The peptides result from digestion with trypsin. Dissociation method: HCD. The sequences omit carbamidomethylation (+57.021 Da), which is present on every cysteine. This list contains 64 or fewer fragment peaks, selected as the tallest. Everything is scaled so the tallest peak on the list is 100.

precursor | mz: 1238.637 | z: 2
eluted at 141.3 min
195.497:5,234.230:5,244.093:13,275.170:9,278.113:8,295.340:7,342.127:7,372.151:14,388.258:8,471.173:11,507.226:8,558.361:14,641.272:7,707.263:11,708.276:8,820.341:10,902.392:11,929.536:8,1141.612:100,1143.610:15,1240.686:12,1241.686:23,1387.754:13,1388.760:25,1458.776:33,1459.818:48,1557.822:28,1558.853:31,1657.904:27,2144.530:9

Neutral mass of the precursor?
First m/z − 1.00728, then × 2: 2475.259 Da.

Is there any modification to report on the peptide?
None to report.

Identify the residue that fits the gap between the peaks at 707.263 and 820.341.
Delta = 113.078; match: leucine or isoleucine (L/I) (residue mass 113.084).

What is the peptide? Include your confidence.
DQQYGDIVVAFVPDEEIGLLGAK
ID confidence: 99%

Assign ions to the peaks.
b(2)+ = 244.09, y(3)+ = 275.17, int(PDE) = 342.13, b(3)+ = 372.15, y(4)+ = 388.26, int(PDEE) = 471.17, y(6)+ = 558.36, b(6)+ = 707.26, b(7)+ = 820.34, b(8)-NH3+ = 902.39, y(9)+ = 929.54, y(11)+ = 1141.61, y(12)+ = 1240.69, y(13)+ = 1387.75, y(14)+ = 1458.78, y(15)+ = 1557.82

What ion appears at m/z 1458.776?
m/z 1458.776 is identified as y(14)+, representing the last 14 residues (AFVPDEEIGLLGAK), charge 1+.

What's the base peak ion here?
Peak at m/z 1141.612, assigned y(11)+: the last 11 residues (PDEEIGLLGAK), charge 1+.

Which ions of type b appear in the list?
b2, b3, b6 and b7.

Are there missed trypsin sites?
Missed sites: 0.